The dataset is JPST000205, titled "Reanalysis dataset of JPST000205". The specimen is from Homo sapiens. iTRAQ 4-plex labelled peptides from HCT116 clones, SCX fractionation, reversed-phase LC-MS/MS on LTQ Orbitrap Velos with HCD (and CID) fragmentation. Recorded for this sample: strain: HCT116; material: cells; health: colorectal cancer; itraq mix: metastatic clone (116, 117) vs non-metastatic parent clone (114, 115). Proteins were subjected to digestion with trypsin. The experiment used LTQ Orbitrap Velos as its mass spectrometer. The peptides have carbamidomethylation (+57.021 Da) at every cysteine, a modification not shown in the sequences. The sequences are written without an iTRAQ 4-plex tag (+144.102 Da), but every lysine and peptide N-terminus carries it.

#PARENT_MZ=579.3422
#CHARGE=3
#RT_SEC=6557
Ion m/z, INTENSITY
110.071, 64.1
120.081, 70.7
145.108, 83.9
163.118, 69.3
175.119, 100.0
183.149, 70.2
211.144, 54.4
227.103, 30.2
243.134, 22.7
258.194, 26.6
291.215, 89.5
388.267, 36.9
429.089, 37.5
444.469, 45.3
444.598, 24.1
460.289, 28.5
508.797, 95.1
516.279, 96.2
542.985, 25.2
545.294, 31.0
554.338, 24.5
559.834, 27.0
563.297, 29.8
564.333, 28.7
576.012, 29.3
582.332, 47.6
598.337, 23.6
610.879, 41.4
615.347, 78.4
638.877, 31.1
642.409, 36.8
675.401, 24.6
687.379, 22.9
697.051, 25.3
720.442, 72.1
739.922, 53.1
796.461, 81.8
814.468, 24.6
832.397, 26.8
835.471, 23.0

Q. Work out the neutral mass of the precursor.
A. The value is 1735.005 Da, the product of (m/z − 1.00728) and 3.

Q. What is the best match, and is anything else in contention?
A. IEEIKDFLLTAR [very high, 99%]

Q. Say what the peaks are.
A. 120.081 is Imm-F; 145.108 is intact tag; 175.119 is y1; 258.194 is b1; 460.289 is y4; 508.797 is b6 2+; 516.279 is b3; 554.338 is y8 2+; 582.332 is b7 2+; 610.879 is y9 2+; 638.877 is b8 2+; 675.401 is y10 2+; 720.442 is y6; 739.922 is y11 2+; 835.471 is y7

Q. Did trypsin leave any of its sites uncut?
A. Yes, 1; the enzyme did not cut after K5.

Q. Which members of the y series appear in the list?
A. y1, y4, y6, y7, y8, y9, y10 and y11.